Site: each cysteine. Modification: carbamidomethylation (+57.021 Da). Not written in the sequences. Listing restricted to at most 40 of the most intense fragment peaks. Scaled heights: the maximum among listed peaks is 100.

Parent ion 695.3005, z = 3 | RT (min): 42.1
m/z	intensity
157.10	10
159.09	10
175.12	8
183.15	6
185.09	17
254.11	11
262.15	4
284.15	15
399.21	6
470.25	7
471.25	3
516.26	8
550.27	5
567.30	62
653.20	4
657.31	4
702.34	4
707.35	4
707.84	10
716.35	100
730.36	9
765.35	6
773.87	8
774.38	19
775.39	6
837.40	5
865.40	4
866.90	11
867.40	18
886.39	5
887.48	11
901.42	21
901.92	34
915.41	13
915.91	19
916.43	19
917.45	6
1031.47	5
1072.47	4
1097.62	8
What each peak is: 175.12 (y1 +R), 262.15 (y2 +S), 399.21 (y3 +H), 470.25 (y4 +A), 567.30 (y5 +P), 284.15 (y5(2+)), 730.36 (y6 +Y), 1031.47 (y8 +DW), 716.35 (y11(2+) +PFR), 773.87 (y12(2+) +D), 866.90 (y13(2+) +W), 185.09 (b2 +SP), 653.20 (b5 +S[Phospho]WD), 550.27 (y5-17), 707.35 (y11-18(2+)), 707.84 (y11-17(2+)), 765.35 (y12-17(2+)), 901.42 (y14-98(2+)), 254.11 (b3-98), 157.10 (a2), 516.26 (DPFR internal), 702.34 (PFRDW internal), 865.40 (PFRDWY internal), 159.09 (imm. W), 867.40 (y13(2+) M+1), 901.92 (y14-98(2+) M+1)
Candidate: SPS[Phospho]WDPFRDWYPAHSR
Confidence: 0.98
Lower-ranked matches: none found
Mods: phosphorylation on S3; Calculated mass: 2082.8738 Da; Precursor error: +2.8 ppm; Matched intensity: 76%; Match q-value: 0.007; Stretches of unproven order: S1-P2, P6-R8, D9-W10

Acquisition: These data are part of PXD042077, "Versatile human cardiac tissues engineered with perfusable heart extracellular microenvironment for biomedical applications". The biological material was derived from Sus scrofa domesticus. The sample: material: decellularized heart extracellular matrix hydrogel. Protease: trypsin. Measured on Q Exactive HF (HCD).